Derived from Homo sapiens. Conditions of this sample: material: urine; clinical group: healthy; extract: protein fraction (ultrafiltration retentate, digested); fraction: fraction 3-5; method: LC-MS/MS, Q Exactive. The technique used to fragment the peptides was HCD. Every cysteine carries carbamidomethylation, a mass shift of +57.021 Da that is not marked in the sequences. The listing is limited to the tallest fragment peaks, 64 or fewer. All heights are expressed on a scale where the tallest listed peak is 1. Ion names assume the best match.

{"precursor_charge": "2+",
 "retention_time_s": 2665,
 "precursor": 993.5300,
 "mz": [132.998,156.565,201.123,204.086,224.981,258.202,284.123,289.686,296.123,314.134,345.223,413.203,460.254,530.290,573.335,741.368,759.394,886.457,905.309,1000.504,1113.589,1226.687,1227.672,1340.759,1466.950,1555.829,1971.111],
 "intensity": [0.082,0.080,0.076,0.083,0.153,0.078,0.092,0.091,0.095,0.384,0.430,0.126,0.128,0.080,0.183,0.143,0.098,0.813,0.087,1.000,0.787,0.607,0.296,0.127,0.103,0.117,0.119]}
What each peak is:
345.223 y3
460.254 y4
573.335 y5
886.457 y8
1000.504 y9
1113.589 y10
1226.687 y11
759.394 b7
314.134 b3-H2O
413.203 b4-H2O
741.368 b7-H2O
201.123 internal TV
Proposed peptide: ETTVSQLLINPTDLDIGR at M+1
Probability: 90%
Modified residues: none
Molecular formula: C85H145N23O31
Calculated monoisotopic mass: 1984.0477 Da
Share of listed intensity explained: 74%
Protein's organism: Homo sapiens
Precursor neutral mass: 1985.045 Da (M+1 peak)